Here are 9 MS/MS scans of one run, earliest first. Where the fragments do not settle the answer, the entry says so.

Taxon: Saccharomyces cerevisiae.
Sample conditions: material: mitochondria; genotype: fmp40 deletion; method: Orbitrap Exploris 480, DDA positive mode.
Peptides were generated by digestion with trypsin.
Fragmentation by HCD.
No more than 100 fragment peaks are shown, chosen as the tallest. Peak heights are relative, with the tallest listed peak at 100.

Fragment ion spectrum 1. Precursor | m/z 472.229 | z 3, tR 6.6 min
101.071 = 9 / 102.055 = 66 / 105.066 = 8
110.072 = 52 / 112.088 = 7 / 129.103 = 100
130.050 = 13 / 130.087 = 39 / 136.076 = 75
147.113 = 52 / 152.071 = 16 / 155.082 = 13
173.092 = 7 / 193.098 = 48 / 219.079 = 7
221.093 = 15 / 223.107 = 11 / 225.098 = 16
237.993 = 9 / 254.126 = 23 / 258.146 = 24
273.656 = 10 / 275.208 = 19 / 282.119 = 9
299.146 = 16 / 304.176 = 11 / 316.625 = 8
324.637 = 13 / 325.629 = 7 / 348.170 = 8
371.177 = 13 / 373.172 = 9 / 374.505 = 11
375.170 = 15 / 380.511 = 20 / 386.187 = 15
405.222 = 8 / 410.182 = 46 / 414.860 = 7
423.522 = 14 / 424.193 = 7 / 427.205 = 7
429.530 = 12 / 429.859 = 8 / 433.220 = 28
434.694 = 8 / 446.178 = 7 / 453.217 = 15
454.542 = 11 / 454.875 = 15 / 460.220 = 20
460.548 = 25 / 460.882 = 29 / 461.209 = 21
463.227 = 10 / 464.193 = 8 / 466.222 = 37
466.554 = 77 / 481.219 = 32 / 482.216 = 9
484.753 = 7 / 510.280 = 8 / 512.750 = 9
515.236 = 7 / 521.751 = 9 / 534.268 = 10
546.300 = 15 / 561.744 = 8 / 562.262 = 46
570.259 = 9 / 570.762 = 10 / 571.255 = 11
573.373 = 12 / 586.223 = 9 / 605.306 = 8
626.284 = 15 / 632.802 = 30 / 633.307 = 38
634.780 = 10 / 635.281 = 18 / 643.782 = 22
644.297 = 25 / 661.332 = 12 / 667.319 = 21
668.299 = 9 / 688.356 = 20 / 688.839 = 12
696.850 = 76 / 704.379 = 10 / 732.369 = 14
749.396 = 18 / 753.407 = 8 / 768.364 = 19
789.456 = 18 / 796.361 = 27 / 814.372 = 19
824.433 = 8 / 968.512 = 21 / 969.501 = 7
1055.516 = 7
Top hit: RFEEAVDRNEK + a sodium ion in place of a proton (+21.982 Da) (site open)
Confidence: 90%
Runners-up: none close
Species: Saccharomyces cerevisiae
Peak assignments:
mz,ion
147.113,y(1)
546.300,y(4)
273.656,y(4)^2
427.205,y(7)^2
304.176,b(2)
433.220,b(3)
562.262,b(4)
633.307,b(5)
732.369,b(6)
570.259,b(9)^2
634.780,b(10)^2
129.103,y(1)-H2O
130.087,y(1)-NH3
258.146,y(2)-H2O
373.172,y(3)-NH3
561.744,b(9)-NH3^2
405.222,a(3)
534.268,a(4)
605.306,a(5)
466.222,precursor-H2O^3
466.554,precursor-NH3^3
102.055,immonium E
112.088,immonium R-NH3
570.762,b(9)^2 13C

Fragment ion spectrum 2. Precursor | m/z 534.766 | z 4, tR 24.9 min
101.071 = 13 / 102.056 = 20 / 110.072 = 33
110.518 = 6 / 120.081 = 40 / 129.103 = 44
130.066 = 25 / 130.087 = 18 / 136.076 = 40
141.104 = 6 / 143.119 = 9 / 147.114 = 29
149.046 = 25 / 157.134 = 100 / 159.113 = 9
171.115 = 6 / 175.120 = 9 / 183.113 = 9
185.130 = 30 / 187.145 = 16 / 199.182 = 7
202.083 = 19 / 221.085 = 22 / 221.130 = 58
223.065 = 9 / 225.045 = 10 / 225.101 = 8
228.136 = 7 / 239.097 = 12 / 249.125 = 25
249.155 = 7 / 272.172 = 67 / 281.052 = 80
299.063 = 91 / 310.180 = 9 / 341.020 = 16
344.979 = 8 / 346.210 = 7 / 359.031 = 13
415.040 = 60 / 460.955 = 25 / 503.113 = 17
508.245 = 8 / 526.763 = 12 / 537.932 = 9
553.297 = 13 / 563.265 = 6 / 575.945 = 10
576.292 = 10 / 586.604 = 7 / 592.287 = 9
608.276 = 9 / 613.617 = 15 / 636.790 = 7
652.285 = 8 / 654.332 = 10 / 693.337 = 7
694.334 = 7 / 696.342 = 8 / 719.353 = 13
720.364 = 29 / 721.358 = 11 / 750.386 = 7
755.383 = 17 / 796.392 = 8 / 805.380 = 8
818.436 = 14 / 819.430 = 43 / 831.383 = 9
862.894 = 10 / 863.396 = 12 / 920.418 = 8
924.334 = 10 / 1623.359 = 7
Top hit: ALLNN[Deamidated]SHLFHQM[Oxidation]HTEAQK
Confidence: 80%
Runners-up: ALLN[Deamidated]NSHLFHQM[Oxidation]HTEAQK (confidence 10%)
The site of the modification is ambiguous.
Species: Saccharomyces cerevisiae
Peak assignments for the first candidate:
mz,ion
147.114,y(1)
346.210,y(3)
576.292,y(5)
563.265,y(9)^2
636.790,y(10)^2
693.337,y(11)^2
508.245,y(12)^3
805.380,y(13)^2
862.894,y(14)^2
613.617,y(15)^3
185.130,b(2)
831.383,b(14)^2
129.103,y(1)-H2O
130.087,y(1)-NH3
696.342,y(6)-NH3
796.392,y(7)-CH4SO
157.134,a(2)
101.071,immonium Q
102.056,immonium E
110.072,immonium H
120.081,immonium F
863.396,y(14)^2 13C

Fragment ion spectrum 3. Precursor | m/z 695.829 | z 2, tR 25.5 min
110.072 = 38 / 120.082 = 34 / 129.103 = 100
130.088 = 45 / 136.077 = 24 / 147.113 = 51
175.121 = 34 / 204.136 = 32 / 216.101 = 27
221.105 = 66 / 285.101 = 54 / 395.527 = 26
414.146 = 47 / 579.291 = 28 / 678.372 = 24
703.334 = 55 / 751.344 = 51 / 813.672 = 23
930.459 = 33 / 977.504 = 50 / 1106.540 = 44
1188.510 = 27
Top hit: M[Oxidation]HELIGN[Deamidated]NNFGK
Confidence: 90%
Runners-up: none close
Modifications: oxidation on M1 and deamidation on N7
Chemical formula: C59H91N17O20S
Monoisotopic mass: 1389.6347 Da
Species: Saccharomyces cerevisiae
Peak assignments:
mz,ion
147.113,y(1)
204.136,y(2)
579.291,y(5)
751.344,y(7)
977.504,y(9)
1106.540,y(10)
285.101,b(2)
414.146,b(3)
129.103,y(1)-H2O
130.088,y(1)-NH3
221.105,b(2)-CH4SO
110.072,immonium H
120.082,immonium F

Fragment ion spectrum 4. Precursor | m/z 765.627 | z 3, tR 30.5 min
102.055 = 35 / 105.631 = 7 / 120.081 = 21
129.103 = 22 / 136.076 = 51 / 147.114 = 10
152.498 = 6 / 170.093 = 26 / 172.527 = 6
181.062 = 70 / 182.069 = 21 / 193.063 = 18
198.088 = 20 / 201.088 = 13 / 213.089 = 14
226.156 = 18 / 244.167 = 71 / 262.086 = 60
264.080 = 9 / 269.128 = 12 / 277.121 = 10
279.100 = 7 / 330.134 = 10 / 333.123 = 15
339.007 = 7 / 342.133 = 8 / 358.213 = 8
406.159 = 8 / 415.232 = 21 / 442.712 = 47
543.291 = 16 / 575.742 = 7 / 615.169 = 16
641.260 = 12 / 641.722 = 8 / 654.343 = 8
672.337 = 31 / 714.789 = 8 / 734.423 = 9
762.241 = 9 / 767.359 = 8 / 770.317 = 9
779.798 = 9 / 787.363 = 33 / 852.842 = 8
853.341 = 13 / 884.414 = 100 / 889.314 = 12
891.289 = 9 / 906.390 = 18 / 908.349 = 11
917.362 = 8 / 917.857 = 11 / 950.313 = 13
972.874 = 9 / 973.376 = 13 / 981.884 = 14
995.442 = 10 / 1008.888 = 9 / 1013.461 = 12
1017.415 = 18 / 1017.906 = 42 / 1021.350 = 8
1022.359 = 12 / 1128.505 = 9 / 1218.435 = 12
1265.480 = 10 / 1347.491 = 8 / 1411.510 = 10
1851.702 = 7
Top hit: NM[Oxidation]AEEFEYDDEPDEQGNPK and a sodium ion in place of a proton (+21.982 Da), position not fixed by the fragments
Confidence: 90%
Runners-up: none close
Species: Saccharomyces cerevisiae
Peak assignments:
mz,ion
147.114,y(1)
244.167,y(2)
358.213,y(3)
415.232,y(4)
543.291,y(5)
672.337,y(6)
787.363,y(7)
884.414,y(8)
442.712,y(8)^2
1013.461,y(9)
575.742,y(10)^2
1265.480,y(11)
714.789,y(12)^2
852.842,y(14)^2
917.362,y(15)^2
981.884,y(16)^2
1017.415,y(17)^2
262.086,b(2)
333.123,b(3)
129.103,y(1)-H2O
226.156,y(2)-H2O
995.442,y(9)-H2O
908.349,y(15)-H2O^2
972.874,y(16)-H2O^2
973.376,y(16)-NH3^2
1008.888,y(17)-NH3^2
198.088,b(2)-CH4SO
269.128,b(3)-CH4SO
1218.435,b(10)-CH4SO
201.088,int AE
213.089,int PD
277.121,int EF
279.100,int YD
330.134,int AEE
342.133,int EPD
641.260,int PDEQGN
102.055,immonium E
120.081,immonium F
136.076,immonium Y
853.341,y(14)^2 13C
917.857,y(15)^2 13C

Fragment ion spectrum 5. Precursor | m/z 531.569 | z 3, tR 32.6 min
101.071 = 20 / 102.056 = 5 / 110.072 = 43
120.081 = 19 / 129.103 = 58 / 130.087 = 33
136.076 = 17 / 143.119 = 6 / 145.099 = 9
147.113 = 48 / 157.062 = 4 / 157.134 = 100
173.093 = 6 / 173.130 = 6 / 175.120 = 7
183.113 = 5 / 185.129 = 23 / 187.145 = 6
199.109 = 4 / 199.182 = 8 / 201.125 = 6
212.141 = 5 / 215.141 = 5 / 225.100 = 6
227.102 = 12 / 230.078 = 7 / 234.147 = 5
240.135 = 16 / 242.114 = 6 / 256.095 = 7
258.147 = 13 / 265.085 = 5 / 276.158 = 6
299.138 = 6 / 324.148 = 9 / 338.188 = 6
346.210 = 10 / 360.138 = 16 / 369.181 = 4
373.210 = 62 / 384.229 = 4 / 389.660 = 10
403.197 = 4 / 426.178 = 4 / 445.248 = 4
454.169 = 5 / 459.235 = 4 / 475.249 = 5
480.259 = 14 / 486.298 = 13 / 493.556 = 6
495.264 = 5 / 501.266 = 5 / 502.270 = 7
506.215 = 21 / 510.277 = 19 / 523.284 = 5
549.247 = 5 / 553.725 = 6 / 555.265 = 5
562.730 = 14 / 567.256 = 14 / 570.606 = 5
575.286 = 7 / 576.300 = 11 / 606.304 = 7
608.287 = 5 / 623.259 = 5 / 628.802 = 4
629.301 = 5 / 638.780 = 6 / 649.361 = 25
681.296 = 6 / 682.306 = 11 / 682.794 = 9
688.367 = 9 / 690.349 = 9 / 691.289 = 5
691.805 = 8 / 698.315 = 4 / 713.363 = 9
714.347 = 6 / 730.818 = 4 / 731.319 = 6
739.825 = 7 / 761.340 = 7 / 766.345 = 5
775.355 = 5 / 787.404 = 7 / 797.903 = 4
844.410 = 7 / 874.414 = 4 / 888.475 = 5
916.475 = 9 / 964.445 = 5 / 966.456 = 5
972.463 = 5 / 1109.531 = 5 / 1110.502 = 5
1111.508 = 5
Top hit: NPSGLPDSPLNDNSK with a calcium ion in place of two protons (+37.947 Da); the site is not settled
Confidence: 90%
Runners-up: none close
Species: Saccharomyces cerevisiae
Peak assignments:
mz,ion
147.113,y(1)
234.147,y(2)
690.349,y(6)
787.404,y(7)
874.414,y(8)
562.730,y(10)^2
691.289,y(13)^2
739.825,y(14)^2
493.556,y(14)^3
299.138,b(3)
129.103,y(1)-H2O
130.087,y(1)-NH3
553.725,y(10)-H2O^2
638.780,y(12)-H2O^2
682.306,y(13)-H2O^2
682.794,y(13)-NH3^2
730.818,y(14)-H2O^2
731.319,y(14)-NH3^2

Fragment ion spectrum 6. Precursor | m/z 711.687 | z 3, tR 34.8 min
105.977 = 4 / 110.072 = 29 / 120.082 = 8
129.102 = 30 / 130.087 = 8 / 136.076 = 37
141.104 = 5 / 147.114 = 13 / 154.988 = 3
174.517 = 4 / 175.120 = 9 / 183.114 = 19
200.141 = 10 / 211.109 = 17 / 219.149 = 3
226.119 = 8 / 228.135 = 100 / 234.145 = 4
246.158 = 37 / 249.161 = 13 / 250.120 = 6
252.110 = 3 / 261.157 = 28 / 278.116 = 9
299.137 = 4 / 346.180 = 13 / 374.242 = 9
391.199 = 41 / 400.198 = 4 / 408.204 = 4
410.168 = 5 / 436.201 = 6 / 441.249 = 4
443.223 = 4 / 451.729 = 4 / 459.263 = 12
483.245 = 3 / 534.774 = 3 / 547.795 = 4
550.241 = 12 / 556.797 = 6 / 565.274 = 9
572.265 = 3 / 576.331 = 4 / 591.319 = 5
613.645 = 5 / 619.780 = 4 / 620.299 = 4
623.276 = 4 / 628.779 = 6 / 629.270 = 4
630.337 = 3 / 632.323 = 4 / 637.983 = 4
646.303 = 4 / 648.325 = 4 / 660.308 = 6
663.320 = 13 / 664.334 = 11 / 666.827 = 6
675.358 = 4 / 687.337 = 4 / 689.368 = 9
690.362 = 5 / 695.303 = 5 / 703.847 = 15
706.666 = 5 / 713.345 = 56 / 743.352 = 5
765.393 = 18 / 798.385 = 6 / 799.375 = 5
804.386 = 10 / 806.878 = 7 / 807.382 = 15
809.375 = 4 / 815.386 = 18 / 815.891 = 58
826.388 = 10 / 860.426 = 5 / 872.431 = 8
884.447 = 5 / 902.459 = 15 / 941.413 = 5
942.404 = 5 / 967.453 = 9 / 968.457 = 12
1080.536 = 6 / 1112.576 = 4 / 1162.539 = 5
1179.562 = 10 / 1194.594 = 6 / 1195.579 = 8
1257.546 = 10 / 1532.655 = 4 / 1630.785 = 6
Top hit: LNYIPSNHNLYN[Deamidated]NSNINK
Confidence: 90%
Runners-up: LNYIPSNHNLYNN[Deamidated]SNINK (confidence 5%)
The site of the modification is ambiguous.
Modifications: deamidation on N12
Chemical formula: C93H141N27O31
Monoisotopic mass: 2132.0287 Da
Species: Saccharomyces cerevisiae
Peak assignments for the first candidate:
mz,ion
147.114,y(1)
261.157,y(2)
374.242,y(3)
804.386,y(7)
967.453,y(8)
1080.536,y(9)
815.386,y(14)^2
228.135,b(2)
391.199,b(3)
129.102,y(1)-H2O
130.087,y(1)-NH3
806.878,y(14)-NH3^2
211.109,b(2)-NH3
200.141,a(2)
299.137,int PSN
550.241,int PSNHN
663.320,int PSNHNL
110.072,immonium H
136.076,immonium Y

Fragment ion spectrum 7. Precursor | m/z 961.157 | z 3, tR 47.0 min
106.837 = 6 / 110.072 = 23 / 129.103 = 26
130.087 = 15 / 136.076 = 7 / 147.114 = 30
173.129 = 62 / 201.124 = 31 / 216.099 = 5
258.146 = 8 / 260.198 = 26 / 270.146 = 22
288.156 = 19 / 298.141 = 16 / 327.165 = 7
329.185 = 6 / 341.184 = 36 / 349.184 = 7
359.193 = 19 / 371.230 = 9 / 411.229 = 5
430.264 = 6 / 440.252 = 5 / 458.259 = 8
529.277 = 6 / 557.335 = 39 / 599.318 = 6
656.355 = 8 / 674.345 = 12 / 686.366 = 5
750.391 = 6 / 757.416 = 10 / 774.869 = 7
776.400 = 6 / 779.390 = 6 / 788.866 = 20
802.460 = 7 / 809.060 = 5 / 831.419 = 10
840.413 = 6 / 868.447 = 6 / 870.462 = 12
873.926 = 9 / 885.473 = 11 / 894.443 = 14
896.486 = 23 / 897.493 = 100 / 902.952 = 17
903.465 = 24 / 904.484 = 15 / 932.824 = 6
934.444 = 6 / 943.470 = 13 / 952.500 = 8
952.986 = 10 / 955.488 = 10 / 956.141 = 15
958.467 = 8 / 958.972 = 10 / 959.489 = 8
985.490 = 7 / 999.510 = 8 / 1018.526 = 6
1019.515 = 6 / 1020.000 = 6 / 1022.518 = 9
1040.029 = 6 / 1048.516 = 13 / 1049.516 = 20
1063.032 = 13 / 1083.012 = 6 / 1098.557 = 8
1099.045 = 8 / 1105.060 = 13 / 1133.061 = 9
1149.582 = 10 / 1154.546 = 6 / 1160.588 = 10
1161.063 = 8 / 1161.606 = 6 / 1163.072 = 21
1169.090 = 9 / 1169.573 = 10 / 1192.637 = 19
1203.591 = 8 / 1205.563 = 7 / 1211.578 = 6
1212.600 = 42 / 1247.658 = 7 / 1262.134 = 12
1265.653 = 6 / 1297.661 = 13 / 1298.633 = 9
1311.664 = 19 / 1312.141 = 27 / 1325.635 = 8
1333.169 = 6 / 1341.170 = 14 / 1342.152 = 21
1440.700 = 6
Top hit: SLSAVSQLYQPENHLGLHQAEPAEIK, carrying a sodium ion in place of a proton (+21.982 Da) at an undetermined site
Confidence: 90%
Runners-up: none close
Species: Saccharomyces cerevisiae
Peak assignments:
mz,ion
147.114,y(1)
260.198,y(2)
557.335,y(5)
686.366,y(6)
757.416,y(7)
885.473,y(8)
1022.518,y(9)
1192.637,y(11)
902.952,y(16)^2
1048.516,y(18)^2
1105.060,y(19)^2
1169.090,y(20)^2
1212.600,y(21)^2
1262.134,y(22)^2
1297.661,y(23)^2
1341.170,y(24)^2
201.124,b(2)
288.156,b(3)
359.193,b(4)
458.259,b(5)
1325.635,b(12)
788.866,b(14)^2
873.926,b(16)^2
1063.032,b(19)^2
1098.557,b(20)^2
1163.072,b(21)^2
1211.578,b(22)^2
129.103,y(1)-H2O
130.087,y(1)-NH3
371.230,y(3)-H2O
868.447,y(8)-NH3
894.443,y(16)-NH3^2
958.467,y(17)-NH3^2
1160.588,y(20)-NH3^2
1203.591,y(21)-H2O^2
270.146,b(3)-H2O
341.184,b(4)-H2O
440.252,b(5)-H2O
1154.546,b(21)-NH3^2
173.129,a(2)
430.264,a(5)
955.488,precursor-NH3^3
216.099,int SQ
258.146,int SAV
298.141,int AEP
329.185,int SQL
110.072,immonium H
136.076,immonium Y
958.972,y(17)-NH3^2 13C

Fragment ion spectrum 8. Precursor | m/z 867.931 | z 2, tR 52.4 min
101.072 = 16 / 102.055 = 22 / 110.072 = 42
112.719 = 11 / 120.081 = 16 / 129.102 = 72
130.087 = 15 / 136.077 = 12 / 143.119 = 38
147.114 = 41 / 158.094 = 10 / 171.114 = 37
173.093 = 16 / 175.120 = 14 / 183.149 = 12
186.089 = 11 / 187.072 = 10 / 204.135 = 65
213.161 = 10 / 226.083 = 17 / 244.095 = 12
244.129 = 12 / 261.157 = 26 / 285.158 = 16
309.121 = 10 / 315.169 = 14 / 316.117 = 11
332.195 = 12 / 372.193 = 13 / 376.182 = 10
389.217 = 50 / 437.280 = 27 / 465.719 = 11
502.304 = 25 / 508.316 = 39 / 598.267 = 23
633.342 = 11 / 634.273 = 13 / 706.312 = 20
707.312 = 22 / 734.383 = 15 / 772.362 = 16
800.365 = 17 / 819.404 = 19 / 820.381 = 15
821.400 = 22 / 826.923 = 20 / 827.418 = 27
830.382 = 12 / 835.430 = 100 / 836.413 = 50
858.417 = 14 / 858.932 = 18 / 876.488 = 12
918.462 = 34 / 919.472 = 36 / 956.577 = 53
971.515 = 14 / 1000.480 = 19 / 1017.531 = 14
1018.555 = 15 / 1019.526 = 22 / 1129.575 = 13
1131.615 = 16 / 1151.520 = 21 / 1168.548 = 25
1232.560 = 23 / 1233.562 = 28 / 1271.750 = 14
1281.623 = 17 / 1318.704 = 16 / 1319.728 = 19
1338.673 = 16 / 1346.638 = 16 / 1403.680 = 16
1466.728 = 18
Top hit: YRYDM[Oxidation]LAATMLGQGK isolated at M+1
Confidence: 99%
Runners-up: none close
Modifications: oxidation on M5
Chemical formula: C75H120N20O23S2
Monoisotopic mass: 1732.8277 Da
Species: Saccharomyces cerevisiae
Peak assignments:
mz,ion
147.114,y(1)
204.135,y(2)
332.195,y(3)
389.217,y(4)
502.304,y(5)
633.342,y(6)
598.267,b(4)
1232.560,b(10)
129.102,y(1)-H2O
130.087,y(1)-NH3
315.169,y(3)-NH3
372.193,y(4)-NH3
1168.548,b(10)-CH4SO
1466.728,b(13)-CH4SO
835.430,precursor-CH4SO^2
858.417,precursor-H2O^2
244.129,int AAT
101.072,immonium Q
136.077,immonium Y
1233.562,b(10) 13C

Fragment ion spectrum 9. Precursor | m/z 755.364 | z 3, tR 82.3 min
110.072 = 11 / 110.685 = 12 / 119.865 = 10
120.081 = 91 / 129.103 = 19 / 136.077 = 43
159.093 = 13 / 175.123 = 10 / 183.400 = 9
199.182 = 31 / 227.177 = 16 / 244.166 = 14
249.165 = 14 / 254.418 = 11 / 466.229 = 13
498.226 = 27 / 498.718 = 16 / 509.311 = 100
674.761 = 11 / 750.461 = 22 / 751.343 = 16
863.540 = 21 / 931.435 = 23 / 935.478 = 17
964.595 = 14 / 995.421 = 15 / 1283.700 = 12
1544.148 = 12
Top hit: YLDTDTLLVFSPM[Oxidation]NEFEGR isolated at M+1
Confidence: 60%
Runners-up: something unlisted (confidence 40%)
Peak assignments:
mz,ion
751.343,y(6)
995.421,y(8)
498.226,y(8)^2
935.478,b(8)
249.165,a(2)
120.081,immonium F
136.077,immonium Y